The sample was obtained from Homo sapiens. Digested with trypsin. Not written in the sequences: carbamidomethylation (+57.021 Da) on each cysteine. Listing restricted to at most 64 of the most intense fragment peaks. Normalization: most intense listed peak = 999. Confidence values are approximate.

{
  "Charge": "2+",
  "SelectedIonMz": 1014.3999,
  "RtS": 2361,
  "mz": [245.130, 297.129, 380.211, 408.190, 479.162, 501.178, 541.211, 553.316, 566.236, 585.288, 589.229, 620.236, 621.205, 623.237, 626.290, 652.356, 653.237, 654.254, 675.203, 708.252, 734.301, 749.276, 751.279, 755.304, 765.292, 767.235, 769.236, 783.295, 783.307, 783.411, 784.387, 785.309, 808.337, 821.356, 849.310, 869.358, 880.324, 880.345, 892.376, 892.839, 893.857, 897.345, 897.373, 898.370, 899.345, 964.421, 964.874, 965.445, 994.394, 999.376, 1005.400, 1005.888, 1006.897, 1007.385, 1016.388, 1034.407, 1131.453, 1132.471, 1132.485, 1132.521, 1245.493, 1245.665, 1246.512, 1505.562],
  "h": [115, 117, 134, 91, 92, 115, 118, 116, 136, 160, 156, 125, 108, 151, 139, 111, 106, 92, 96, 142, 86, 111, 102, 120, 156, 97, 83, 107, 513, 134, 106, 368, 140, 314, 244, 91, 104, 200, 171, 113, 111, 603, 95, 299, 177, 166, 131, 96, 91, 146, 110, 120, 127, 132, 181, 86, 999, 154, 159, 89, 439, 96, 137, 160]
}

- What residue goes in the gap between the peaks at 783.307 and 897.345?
  Observed 114.038, residue mass 114.043, matched to asparagine (N).

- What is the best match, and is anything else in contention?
  MLYDMENPPADEY(+79.97)FGR, probability 99%

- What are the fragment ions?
  751.279 is y5, 1034.407 is y8, 1131.453 is y9, 566.236 is y9²⁺, 1245.493 is y10, 1505.562 is y12, 245.130 is b2, 408.190 is b3, 654.254 is b5, 783.307 is b6, 897.345 is b7, 994.394 is b8, 1016.388 is y8-H2O, 765.292 is b6-H2O, 880.324 is b7-NH3, 755.304 is a6, 1005.400 is prec-H2O²⁺, 1005.888 is prec-NH3²⁺

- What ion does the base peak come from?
  The m/z 1131.453 peak is y9, meaning the last 9 residues (PPADEYFGR), charge 1+.

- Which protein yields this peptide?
  Lipoma-preferred partner (LPP, Q93052), residues 400 to 415.